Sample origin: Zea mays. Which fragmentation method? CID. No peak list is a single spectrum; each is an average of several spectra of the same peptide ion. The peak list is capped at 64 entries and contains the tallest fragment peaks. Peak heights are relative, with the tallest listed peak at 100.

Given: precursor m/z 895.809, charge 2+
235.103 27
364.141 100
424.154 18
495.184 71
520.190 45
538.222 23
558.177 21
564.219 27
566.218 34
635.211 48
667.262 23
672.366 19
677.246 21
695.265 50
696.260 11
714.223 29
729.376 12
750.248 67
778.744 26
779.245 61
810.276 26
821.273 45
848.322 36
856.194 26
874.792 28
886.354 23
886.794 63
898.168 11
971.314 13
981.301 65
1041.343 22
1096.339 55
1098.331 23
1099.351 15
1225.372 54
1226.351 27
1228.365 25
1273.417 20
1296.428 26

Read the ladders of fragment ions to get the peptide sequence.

Precursor: m/z 895.809; charge: 2+; neutral mass: 1789.603 Da.

The y ions, taken from the C-terminus, build up from water plus a proton (19.018):
y? 520.190: +501.172 = a gap, left open
y? 635.211: +115.021 = D
y? 750.248: +115.037 = D
y? 821.273: +71.025 = A
y? 981.301: +160.028 = a gap, perhaps C + G
y? 1096.339: +115.038 = D
y? 1225.372: +129.033 = E
y? 1296.428: +71.056 = A
From the end of the y ladder to the whole peptide (MH+): 494.18 = a gap, left open

Reading from the N-terminal end, the b series starts at a proton (1.007):
b2 235.103: +234.096 = a gap, perhaps A + Y, or F + S, or H + P
b3 364.141: +129.038 = E
b4 495.184: +131.043 = M
b5 566.218: +71.034 = A
b6 695.265: +129.047 = E
b7 810.276: +115.011 = D
b9 1041.343: +231.067 = a gap, perhaps C + Q

These steps get as far as [234.096]EMAED[160.028]ADD[501.172], leaving the gaps open.

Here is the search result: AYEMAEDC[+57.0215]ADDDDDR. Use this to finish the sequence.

234.096 Da is AY, whose residues add up to 234.100.
160.028 Da is C[+57.0215], whose residues add up to 160.031.
501.172 Da is DDDR, whose residues add up to 501.182.
Calculated mass 1789.604 Da; observed 1789.603 Da.

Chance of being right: 99%
Peaks accounted for: 235.103 is b2+; 364.141 is b3+; 495.184 is b4+; 520.190 is y4+; 538.222 is a5+; 566.218 is b5+; 635.211 is y5+; 667.262 is a6+; 677.246 is b6-H2O+; 695.265 is b6+; 696.260 is b6+ M+1; 714.223 is y12++; 750.248 is y6+; 778.744 is y13++; 810.276 is b7+; 821.273 is y7+; 886.794 is precursor-H2O++; 981.301 is y8+; 1041.343 is b9+; 1096.339 is y9+; 1225.372 is y10+; 1296.428 is y11+